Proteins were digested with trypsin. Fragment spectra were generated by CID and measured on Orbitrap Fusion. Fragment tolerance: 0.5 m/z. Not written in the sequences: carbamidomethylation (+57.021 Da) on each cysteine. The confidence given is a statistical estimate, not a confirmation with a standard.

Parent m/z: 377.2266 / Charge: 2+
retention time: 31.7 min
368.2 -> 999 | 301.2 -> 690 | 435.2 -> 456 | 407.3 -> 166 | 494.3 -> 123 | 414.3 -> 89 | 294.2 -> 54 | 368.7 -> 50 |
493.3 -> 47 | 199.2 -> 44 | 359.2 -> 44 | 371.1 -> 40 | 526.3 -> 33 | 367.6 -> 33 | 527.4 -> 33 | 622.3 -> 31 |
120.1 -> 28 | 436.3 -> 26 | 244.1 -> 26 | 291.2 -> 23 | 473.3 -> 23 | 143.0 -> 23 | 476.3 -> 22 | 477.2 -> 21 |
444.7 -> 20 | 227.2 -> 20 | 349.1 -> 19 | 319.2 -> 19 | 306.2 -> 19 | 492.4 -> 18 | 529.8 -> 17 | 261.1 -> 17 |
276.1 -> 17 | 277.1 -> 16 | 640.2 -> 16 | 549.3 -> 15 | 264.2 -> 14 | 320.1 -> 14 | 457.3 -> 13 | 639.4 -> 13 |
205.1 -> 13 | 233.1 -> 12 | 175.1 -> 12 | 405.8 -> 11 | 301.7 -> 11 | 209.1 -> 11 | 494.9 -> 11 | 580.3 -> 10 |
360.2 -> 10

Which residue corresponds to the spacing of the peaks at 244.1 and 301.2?
Taking the difference yields 57.1, in agreement with glycine (G), residue mass 57.0.

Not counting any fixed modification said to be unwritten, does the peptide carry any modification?
Negative.

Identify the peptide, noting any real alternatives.
EPIIGPK - fairly confident

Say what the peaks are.
a2 = 199.2, y2 = 244.1, y3 = 301.2, precursor-18^2+ = 368.2, y4 = 414.3, b4-18 = 435.2, b4-18 isotope = 436.3

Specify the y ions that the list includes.
y2, y3 and y4.

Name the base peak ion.
Assignment for m/z 368.2: precursor-18^2+, i.e. the whole peptide after loss of water.